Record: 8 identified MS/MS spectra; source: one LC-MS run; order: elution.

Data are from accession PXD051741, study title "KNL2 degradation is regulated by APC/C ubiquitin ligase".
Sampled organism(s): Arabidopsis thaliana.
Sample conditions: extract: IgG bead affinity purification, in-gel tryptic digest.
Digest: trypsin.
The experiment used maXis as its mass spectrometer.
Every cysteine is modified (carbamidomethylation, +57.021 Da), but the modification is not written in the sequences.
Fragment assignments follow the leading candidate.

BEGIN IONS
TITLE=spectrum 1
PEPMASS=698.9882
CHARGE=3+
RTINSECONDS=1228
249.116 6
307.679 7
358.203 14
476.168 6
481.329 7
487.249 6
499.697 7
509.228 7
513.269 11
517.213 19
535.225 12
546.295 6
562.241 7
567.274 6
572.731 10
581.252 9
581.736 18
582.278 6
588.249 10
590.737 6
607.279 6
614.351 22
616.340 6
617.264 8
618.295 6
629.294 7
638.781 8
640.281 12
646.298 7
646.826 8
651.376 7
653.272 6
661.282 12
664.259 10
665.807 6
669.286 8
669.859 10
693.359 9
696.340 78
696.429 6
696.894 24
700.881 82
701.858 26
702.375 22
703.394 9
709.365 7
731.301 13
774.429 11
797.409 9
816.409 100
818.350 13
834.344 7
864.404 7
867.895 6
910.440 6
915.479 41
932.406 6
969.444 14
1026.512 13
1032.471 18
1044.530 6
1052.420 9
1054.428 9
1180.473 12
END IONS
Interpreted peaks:
614.351 → y(6)
307.679 → y(6)++
816.409 → y(8)
915.479 → y(9)
646.298 → b(6)
818.350 → b(8)
1052.420 → b(10)
1180.473 → b(11)
590.737 → b(11)++
640.281 → b(12)++
1026.512 → y(10)-NH3
513.269 → y(10)-H2O++
581.736 → b(11)-H2O++
Rank 1: ASTEKEGDSM(+15.99)QVDSPAAVEK, 0.90
Modified residues: oxidation on M10
Calculated monoisotopic mass: 2093.9423 Da

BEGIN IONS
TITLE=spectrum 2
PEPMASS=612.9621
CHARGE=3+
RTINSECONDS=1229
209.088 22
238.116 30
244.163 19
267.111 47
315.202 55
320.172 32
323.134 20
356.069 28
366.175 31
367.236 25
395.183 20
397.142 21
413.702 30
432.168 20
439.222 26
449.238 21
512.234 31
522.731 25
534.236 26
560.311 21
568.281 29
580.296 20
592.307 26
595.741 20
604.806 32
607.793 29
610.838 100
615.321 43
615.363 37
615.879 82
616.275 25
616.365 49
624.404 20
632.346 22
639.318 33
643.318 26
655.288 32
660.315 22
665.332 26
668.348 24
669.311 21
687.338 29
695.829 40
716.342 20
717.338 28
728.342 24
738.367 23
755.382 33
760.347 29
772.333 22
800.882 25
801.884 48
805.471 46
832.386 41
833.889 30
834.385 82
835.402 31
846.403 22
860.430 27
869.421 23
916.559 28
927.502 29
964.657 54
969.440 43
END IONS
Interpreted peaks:
244.163 → y(2)
832.386 → y(7)
969.440 → y(8)
660.315 → y(12)++
695.829 → y(13)++
760.347 → y(14)++
833.889 → y(15)++
512.234 → y(9)-NH3++
616.275 → y(11)-NH3++
801.884 → y(15)-CH4SO++
Rank 1: AVFEAAAHAHPEM(+15.99)QSPK, 0.90
Modified residues: oxidation on M13
Calculated monoisotopic mass: 1835.8625 Da
From protein: Tubulin--tyrosine ligase-like protein 12 SET-like domain-containing protein (AXX17_At1g72130, A0A178WAJ1)
Position in protein: 772-788
Organism: Arabidopsis thaliana

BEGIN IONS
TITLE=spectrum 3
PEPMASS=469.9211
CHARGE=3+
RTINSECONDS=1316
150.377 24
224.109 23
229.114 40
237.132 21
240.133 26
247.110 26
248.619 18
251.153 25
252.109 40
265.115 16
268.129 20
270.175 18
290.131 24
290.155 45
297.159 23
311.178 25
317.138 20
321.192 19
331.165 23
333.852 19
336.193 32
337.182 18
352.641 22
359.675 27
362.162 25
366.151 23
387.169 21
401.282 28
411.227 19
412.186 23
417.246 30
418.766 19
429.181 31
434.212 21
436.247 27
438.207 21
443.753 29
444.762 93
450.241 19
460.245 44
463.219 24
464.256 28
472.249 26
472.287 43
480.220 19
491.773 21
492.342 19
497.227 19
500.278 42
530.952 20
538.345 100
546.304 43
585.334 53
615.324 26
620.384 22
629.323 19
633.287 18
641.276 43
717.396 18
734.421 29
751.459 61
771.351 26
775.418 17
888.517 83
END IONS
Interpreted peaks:
401.282 → y(3)
538.345 → y(4)
751.459 → y(6)
888.517 → y(7)
444.762 → y(7)++
229.114 → b(2)
771.351 → b(6)
620.384 → y(5)-NH3
734.421 → y(6)-NH3
436.247 → y(7)-NH3++
500.278 → y(8)-NH3++
Rank 1: VEYQHNVHLIR, 0.99
Modified residues: none
Calculated monoisotopic mass: 1406.7419 Da

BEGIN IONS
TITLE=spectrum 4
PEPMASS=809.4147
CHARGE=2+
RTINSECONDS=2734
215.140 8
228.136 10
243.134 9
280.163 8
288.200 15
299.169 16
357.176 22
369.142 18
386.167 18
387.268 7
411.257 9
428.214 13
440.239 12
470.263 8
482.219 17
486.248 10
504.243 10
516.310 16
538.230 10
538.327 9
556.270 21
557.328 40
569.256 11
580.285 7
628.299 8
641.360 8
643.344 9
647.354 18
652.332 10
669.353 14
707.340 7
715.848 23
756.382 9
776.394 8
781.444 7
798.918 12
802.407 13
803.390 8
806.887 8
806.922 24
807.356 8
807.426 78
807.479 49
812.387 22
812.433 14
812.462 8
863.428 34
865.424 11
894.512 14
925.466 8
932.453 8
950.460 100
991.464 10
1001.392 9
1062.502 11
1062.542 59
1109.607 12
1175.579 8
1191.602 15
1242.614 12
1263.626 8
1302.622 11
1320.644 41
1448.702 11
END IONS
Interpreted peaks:
486.248 → y(4)
991.464 → y(8)
1062.502 → y(9)
1175.579 → y(10)
243.134 → b(2)
538.327 → b(5)-H2O
215.140 → a(2)
Rank 1: ELLSLAEYNVHMAK, 0.90
Modified residues: none
Calculated monoisotopic mass: 1616.8232 Da
Probable second peptide in the scan: AVQEQLSSEMEVLR, 2+, precursor 809.91. Ions: y(2) 288.200, b(3) 299.169, y(3) 387.268, b(4) 428.214, y(4) 516.310, b(5) 556.270, y(5) 647.354, b(6) 669.353, b(7) 756.382, y(6) 776.394, y(7) 863.428, y(8) 950.460, y(10) 1191.602, y(11) 1320.644, y(12) 1448.702

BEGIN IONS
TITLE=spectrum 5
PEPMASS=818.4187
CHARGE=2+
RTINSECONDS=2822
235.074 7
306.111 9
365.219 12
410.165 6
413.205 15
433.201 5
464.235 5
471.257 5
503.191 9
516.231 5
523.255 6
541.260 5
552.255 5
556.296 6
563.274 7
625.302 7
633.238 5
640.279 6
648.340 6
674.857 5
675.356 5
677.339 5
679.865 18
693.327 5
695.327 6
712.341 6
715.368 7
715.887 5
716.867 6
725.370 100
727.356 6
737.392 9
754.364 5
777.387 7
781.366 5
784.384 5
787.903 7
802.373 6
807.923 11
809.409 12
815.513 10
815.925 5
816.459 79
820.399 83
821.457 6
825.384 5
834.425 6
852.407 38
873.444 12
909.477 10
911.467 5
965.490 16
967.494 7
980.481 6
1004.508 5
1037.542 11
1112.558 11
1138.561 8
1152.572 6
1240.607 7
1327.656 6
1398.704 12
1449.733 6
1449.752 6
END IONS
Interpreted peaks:
523.255 → y(4)
737.392 → y(6)
909.477 → y(8)
1037.542 → y(9)
1152.572 → y(10)
1449.733 → y(13)
725.370 → y(13)++
727.356 → b(7)
716.867 → y(13)-NH3++
809.409 → prec-H2O++
413.205 → internal PSLD
541.260 → internal PSLDQ
Rank 1: SVPSLDQTAITFNSR, 0.90
Modified residues: none
Calculated monoisotopic mass: 1634.8264 Da

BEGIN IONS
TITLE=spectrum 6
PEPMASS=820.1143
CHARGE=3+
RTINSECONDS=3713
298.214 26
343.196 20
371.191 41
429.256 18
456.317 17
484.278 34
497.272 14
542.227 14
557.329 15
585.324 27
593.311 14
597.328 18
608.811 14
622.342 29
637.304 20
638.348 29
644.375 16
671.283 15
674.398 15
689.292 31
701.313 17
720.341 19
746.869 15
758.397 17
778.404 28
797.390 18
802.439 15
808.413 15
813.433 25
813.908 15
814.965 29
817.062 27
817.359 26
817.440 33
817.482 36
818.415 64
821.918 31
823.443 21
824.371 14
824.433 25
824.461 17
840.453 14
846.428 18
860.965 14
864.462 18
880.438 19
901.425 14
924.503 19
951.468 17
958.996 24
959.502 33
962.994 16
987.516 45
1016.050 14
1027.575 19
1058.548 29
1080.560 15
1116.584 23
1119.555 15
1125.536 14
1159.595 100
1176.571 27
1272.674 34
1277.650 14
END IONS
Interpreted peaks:
622.342 → y(5)
864.462 → y(7)
814.965 → y(15)++
958.996 → y(17)++
1116.584 → y(20)++
298.214 → b(3)
429.256 → b(4)
959.502 → y(17)++ isotope
Rank 1: LLAMICQPAEVVGLVEIPNHVR, 0.90
Modified residues: only the fixed ones
Calculated monoisotopic mass: 2457.3236 Da

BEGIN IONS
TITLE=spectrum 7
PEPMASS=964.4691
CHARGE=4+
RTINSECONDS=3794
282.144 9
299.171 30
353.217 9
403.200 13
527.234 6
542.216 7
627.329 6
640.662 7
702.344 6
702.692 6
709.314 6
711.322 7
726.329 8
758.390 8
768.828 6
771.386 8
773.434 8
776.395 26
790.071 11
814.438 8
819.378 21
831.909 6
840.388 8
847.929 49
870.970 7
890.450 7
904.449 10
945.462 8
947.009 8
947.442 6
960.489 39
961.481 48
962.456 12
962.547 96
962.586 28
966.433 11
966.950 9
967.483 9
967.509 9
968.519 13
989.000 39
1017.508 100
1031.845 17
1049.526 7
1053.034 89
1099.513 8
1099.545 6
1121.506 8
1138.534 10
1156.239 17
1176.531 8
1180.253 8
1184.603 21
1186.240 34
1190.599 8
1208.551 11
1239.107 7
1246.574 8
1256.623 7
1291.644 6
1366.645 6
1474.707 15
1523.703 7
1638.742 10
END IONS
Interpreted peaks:
847.929 → y(16)++
960.489 → y(18)++
640.662 → y(18)+++
989.000 → y(19)++
1017.508 → y(20)++
1053.034 → y(21)++
1186.240 → y(33)+++
299.171 → b(3)
840.388 → b(7)
1099.513 → b(10)
1246.574 → b(11)
282.144 → b(3)-NH3
Rank 1: NALPEWETTGFVEYIAGGPQPGGMYFPVAHGVHAVR, 0.90
Modified residues: none
Calculated monoisotopic mass: 3853.8675 Da
From protein: F17A17.37 protein (ATHA2-1, Q9SFB1)
Position in protein: 52-87
Organism: Arabidopsis thaliana

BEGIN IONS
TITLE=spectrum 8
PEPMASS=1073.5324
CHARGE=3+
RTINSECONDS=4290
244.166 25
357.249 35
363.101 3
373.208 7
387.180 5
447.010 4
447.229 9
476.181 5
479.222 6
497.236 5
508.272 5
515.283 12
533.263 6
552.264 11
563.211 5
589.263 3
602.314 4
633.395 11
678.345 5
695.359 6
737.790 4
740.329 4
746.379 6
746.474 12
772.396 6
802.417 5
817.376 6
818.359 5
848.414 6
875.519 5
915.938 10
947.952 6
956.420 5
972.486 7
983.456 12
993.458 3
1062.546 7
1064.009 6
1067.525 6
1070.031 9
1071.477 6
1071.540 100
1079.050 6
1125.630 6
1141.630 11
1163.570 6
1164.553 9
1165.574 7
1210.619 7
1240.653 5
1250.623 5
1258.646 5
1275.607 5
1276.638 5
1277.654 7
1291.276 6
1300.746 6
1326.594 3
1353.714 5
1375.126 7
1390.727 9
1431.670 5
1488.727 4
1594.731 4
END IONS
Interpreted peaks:
244.166 → y(2)
357.249 → y(3)
633.395 → y(5)
746.474 → y(6)
875.519 → y(7)
1125.630 → y(9)
552.264 → b(5)
993.458 → b(9)
1163.570 → b(11)
1276.638 → b(12)
447.229 → b(4)-H2O
1258.646 → b(12)-H2O
1067.525 → prec-H2O+++
476.181 → internal ICSD
Rank 1: TLSYSPTENAVLICSDLDGGSYELYIIPK, 0.90
Modified residues: only the fixed ones
Calculated monoisotopic mass: 3217.5741 Da